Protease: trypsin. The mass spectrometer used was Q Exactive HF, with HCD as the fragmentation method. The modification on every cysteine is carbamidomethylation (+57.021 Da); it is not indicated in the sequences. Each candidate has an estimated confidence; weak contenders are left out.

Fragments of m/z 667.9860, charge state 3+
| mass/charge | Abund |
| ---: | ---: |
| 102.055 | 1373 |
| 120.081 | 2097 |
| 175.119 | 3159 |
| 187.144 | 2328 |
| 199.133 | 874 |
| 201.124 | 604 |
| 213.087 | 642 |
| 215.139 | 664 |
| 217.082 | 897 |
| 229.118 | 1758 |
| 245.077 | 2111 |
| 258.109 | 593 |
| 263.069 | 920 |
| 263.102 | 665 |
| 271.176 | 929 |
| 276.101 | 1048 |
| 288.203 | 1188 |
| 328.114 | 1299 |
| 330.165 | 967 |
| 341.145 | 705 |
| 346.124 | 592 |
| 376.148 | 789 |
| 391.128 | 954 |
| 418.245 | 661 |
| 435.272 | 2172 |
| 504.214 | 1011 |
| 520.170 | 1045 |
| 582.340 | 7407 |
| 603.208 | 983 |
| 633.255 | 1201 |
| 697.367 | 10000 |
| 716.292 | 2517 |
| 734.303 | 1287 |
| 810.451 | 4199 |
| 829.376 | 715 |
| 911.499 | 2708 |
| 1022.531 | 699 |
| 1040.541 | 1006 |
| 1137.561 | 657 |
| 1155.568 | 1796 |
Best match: IDM(ox)QETIDETLDFFLR
Probability: 99%
Lower-ranked matches: none close
Mods: oxidation on M3
Molecular formula: C88H136N20O31S
Calculated monoisotopic mass: 2000.9401 Da
Share of listed intensity explained: 94%
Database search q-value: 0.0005
Precursor neutral mass: 2000.936 Da
Peak labels: 697.367 -> y5, 582.340 -> y4, 810.451 -> y6, 175.119 -> y1, 911.499 -> y7, 716.292 -> b6-H2O, 187.144 -> int TI-CO, 435.272 -> y3, 245.077 -> int DE, 120.081 -> Imm-F, 1155.568 -> y9, 229.118 -> b2, 102.055 -> Imm-E, 328.114 -> int DET-H2O, 734.303 -> b6, 633.255 -> b5, 288.203 -> y2, 276.101 -> int M(ox)Q, 520.170 -> int DM(ox)QE, 504.214 -> b4, 1040.541 -> y8, 330.165 -> int TID, 391.128 -> int DM(ox)Q, 271.176 -> y2-NH3, 263.069 -> int DM(ox), 217.082 -> int DE-CO, 829.376 -> b7-H2O, 1022.531 -> y8-H2O, 263.102 -> int DF, 215.139 -> int TI, 418.245 -> y3-NH3, 1137.561 -> y9-H2O, 201.124 -> a2, 258.109 -> int QE, 346.124 -> int DET